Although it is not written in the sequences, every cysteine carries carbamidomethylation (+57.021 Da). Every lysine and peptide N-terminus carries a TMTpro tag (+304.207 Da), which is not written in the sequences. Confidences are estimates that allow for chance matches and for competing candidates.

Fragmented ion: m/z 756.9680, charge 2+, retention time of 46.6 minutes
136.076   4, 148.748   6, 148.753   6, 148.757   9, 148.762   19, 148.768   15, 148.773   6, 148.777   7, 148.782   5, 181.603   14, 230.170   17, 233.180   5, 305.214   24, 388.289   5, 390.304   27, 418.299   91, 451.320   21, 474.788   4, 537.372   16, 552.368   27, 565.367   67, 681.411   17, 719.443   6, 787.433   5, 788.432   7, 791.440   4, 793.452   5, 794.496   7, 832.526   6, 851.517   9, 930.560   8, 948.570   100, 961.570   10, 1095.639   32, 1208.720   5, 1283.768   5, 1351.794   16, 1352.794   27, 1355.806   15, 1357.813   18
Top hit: LFPGLETK
Estimated probability: 0.99
Modifications: only the fixed ones
Elemental formula: C59[13C]14H119N11[15N]4O18
Cleavages seen: 7 of 7
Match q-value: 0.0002
From protein: Pseudouridylate synthase 7 homolog (Pus7, Q91VU7)
Termini: one end was not made by the enzyme
Peak labels: tag ion = 305.21, a1 = 390.30, b1 = 418.30, y1 = 451.32, y6²⁺ = 474.79, a2 = 537.37, y2 = 552.37, b2 = 565.37, y3 = 681.41, b4 = 719.44, y4 = 794.50, b5 = 832.53, y5 = 851.52, y6-H2O = 930.56, y6 = 948.57, b6 = 961.57, y7 = 1095.64

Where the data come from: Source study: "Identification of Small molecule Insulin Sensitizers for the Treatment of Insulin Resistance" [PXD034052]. Source species: Mus musculus. Conditions of this sample: multiplex: pooled TMTpro-16plex channels of mixed experimental conditions. Proteolysis was carried out with trypsin. Mass spectrometer Orbitrap Eclipse, fragmentation HCD.